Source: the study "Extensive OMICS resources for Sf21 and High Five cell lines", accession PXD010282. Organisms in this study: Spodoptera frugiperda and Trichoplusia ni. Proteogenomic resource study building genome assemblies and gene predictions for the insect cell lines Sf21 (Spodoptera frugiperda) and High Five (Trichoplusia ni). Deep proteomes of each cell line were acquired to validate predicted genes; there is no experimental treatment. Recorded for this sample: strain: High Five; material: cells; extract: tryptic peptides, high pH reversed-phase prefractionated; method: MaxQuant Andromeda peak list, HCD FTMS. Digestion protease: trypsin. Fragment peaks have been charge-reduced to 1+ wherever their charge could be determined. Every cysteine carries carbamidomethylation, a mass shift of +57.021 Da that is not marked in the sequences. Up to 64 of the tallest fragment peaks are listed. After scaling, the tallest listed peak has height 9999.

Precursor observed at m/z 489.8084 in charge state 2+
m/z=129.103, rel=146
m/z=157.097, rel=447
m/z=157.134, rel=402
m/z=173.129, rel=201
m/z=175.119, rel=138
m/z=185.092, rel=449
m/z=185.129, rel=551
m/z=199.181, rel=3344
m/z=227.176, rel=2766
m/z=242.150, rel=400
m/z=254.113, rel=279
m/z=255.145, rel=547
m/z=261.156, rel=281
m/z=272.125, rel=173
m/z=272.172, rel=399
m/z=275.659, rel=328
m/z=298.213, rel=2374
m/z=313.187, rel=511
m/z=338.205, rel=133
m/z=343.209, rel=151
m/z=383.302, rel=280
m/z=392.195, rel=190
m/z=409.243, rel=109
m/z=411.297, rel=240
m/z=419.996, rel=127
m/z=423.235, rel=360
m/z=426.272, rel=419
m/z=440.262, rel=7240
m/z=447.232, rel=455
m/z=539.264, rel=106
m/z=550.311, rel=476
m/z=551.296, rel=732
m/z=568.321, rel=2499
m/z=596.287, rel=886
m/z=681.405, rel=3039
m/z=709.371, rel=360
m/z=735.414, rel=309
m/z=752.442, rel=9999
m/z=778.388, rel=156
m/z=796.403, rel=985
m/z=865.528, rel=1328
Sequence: LLALQPAPR
Estimated probability: 99%
Modified residues: none | Bond coverage: 8 of 8 | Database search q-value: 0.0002 | Observed mass: 977.602 Da | Order taken from the database: none
Explained peaks: int. LA-CO at 157.134; y1+ at 175.119; int. LA at 185.129; a2+ at 199.181; b2+ at 227.176; int. LQ at 242.150; y2-NH3+ at 255.145; y2+ at 272.172; b3+ at 298.213; int. ALQ at 313.187; y3+ at 343.209; a4+ at 383.302; b4+ at 411.297; y4-NH3+ at 423.235; int. LALQ at 426.272; y4+ at 440.262; y5-NH3+ at 551.296; y5+ at 568.321; y6+ at 681.405; y7-NH3+ at 735.414; y7+ at 752.442; y8+ at 865.528